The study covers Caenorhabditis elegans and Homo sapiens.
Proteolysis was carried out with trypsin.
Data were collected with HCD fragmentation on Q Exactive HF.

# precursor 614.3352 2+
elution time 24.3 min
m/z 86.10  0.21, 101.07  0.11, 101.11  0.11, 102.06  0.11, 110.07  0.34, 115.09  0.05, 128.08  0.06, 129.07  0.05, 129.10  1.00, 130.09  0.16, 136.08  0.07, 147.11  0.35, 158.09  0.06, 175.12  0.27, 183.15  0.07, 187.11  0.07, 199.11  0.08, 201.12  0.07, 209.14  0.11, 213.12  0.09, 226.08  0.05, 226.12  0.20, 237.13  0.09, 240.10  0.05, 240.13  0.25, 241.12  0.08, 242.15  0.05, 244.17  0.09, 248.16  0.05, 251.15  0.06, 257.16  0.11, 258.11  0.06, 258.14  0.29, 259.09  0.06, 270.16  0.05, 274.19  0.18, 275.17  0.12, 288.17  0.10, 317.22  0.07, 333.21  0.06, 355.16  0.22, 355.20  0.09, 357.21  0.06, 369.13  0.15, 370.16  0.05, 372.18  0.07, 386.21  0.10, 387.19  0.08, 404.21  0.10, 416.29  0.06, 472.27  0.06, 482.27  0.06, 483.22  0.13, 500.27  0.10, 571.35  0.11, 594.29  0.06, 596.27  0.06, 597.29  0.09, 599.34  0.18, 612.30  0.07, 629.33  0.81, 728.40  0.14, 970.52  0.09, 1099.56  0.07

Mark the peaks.
imm L/I (86.10), imm Q (101.07), a1+ (101.11), imm E (102.06), y1-H2O+ (129.10), y1-NH3+ (130.09), y1+ (147.11), internal PQ (226.12), internal QE-H2O (240.10), b2-H2O+ (240.13), b2-NH3+ (241.12), y2-H2O+ (257.16), internal QE (258.11), b2+ (258.14), internal EE (259.09), y2+ (275.17), b3-NH3+ (370.16), y3-H2O+ (386.21), b3+ (387.19), y3+ (404.21), a4+ (472.27), b4+ (500.27), b5+ (599.34), y5-NH3+ (612.30), y5+ (629.33), y6+ (728.40), y8+ (970.52), y9+ (1099.56)

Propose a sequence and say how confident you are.
#1 KEEIVPQEQK (firm)

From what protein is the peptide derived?
Uncharacterized protein (CELE_T13F3.8, Q564Q7, Caenorhabditis elegans), residues 160 to 169.

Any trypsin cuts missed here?
1 in total, after K1.